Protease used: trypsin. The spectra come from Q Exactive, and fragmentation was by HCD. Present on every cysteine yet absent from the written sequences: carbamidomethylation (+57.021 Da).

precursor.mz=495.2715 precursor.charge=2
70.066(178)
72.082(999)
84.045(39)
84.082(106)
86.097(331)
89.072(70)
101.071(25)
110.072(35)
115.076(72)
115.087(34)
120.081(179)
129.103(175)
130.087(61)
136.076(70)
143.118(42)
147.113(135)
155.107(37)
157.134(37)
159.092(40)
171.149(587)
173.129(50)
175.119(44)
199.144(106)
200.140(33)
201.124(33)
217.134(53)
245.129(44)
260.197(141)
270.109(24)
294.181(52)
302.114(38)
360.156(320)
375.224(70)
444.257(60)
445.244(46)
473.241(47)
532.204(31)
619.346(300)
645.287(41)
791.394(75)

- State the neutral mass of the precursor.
  988.528 Da, obtained as 2 × (m/z − 1.00728).

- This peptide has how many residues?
  Peptide length = 9 residues.

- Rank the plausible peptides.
  VVGDPFDLK
Confidence: 99%

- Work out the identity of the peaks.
  immonium P at 70.066, immonium V at 72.082, immonium K-17 at 84.082, immonium L/I at 86.097, immonium F at 120.081, y1-18 at 129.103, y1-17 at 130.087, y1 at 147.113, a2 at 171.149, b2 at 199.144, int. PF-28 at 217.134, int. PF at 245.129, y2 at 260.197, int. GDP at 270.109, int. DPF at 360.156, y3 at 375.224, int. PFDL at 473.241, y5 at 619.346, y7 at 791.394

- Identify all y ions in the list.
  y1, y2, y3, y5 and y7.

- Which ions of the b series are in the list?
  b2.